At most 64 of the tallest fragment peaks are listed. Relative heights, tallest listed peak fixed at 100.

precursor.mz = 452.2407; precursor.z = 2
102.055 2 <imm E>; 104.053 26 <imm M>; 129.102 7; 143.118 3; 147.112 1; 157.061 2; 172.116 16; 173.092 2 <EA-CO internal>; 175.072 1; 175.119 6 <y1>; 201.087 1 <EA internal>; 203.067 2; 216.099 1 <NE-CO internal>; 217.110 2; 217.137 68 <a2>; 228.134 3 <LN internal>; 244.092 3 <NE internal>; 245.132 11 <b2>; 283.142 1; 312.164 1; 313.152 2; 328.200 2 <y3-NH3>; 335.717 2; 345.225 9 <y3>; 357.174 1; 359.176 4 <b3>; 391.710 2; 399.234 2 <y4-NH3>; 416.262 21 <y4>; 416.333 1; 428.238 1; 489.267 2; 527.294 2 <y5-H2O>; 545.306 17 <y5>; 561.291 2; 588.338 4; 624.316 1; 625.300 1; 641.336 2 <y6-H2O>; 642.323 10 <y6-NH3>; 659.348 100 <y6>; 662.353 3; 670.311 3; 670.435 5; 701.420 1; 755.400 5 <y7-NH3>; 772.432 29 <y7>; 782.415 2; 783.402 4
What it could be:
1) MLNEAGLR (very strong, 99%)
Mods: none
Monoisotopic mass: 902.4644 Da
Mass error: +2.7 ppm
Backbone bonds with an ion: 6 of 7
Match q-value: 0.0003
Taxon: Methanococcus maripaludis
Stretches of unproven order: G6-L7

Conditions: The study covers Nitratidesulfovibrio vulgaris str. Hildenborough and Methanococcus maripaludis S2. Experimental condition: treatment: monoculture; material: whole cells; medium: CCMA medium, anaerobic, 37 °C; time: stationary phase. Proteolysis was carried out with trypsin. Acquisition: HCD on Orbitrap Exploris 480.